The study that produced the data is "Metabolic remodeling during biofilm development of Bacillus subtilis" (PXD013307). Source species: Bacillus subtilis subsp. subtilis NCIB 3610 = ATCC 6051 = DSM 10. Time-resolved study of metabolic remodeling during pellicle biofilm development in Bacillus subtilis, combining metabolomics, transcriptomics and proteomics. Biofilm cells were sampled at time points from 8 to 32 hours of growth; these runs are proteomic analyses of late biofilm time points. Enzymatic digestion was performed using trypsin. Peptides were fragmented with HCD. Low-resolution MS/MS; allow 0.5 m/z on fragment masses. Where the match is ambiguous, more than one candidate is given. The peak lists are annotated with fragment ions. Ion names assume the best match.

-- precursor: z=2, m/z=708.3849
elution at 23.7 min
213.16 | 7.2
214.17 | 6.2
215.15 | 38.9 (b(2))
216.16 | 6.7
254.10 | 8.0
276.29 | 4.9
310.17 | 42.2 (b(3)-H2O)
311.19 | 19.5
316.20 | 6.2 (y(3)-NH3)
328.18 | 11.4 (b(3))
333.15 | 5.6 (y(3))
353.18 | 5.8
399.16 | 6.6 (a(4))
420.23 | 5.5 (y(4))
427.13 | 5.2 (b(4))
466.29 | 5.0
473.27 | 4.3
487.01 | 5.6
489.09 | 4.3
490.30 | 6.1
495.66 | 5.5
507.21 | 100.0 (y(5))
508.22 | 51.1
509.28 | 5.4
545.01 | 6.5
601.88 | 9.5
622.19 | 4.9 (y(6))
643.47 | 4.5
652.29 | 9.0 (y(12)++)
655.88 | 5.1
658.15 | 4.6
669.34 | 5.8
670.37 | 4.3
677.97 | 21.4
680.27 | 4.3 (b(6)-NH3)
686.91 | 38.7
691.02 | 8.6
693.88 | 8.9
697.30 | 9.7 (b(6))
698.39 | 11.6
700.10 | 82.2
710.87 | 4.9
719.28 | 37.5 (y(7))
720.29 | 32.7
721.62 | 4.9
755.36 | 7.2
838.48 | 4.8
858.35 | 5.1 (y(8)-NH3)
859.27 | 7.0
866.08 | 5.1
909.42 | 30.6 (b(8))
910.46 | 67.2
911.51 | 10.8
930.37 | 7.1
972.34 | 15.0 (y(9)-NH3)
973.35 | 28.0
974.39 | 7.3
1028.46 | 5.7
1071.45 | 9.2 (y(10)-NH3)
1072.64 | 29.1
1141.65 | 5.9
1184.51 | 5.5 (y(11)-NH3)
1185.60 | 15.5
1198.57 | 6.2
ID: ITLVNRPDSSGTR
Certainty: 0.99
PTMs: none
Matched intensity: 37%
Cleavages seen: 9 of 12
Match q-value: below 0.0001
From protein: Phosphate-binding protein PstS (pstS, P46338)
Precursor neutral mass: 1414.755 Da
Order not shown by the fragments: N5-R6, G11-R13